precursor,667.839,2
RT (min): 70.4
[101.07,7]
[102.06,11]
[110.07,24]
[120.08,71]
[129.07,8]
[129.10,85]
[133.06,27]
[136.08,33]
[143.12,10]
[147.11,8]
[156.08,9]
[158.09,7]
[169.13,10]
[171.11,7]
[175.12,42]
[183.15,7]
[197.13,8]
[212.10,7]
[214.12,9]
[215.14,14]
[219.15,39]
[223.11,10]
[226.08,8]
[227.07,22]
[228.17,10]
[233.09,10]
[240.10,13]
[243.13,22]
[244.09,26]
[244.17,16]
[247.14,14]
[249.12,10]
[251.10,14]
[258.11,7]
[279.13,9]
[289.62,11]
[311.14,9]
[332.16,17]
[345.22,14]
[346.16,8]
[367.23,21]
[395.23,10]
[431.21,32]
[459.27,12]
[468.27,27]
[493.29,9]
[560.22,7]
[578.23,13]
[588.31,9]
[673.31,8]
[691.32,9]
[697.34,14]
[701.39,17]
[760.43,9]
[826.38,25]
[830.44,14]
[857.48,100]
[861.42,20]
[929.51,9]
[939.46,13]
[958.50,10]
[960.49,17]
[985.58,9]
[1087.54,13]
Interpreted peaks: y1 133.06; b5 578.23; b6 691.32; b6²⁺ 346.16; b8 861.42; b8²⁺ 431.21; b9 960.49; y2-H2O 244.09; b5-H2O 560.22; b6-H2O 673.31; imm E 102.06; imm H 110.07
Best hit: HTDHSILGVIEN
Certainty: 85%
Alternatives: none in contention
PTMs: none
Monoisotopic mass: 1333.6626 Da
Matched intensity: 18%
Bond coverage: 5 of 11
Precursor neutral mass: 1333.663 Da
Cleavage: one end was not made by the enzyme
Stretches of unproven order: H1-S5, L7-G8, I10-E11

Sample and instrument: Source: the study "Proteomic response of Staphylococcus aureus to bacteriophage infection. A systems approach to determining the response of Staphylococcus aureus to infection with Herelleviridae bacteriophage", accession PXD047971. Sampled organism(s): Staphylococcus aureus. Enzyme: trypsin. Note that the instrument was Q Exactive HF.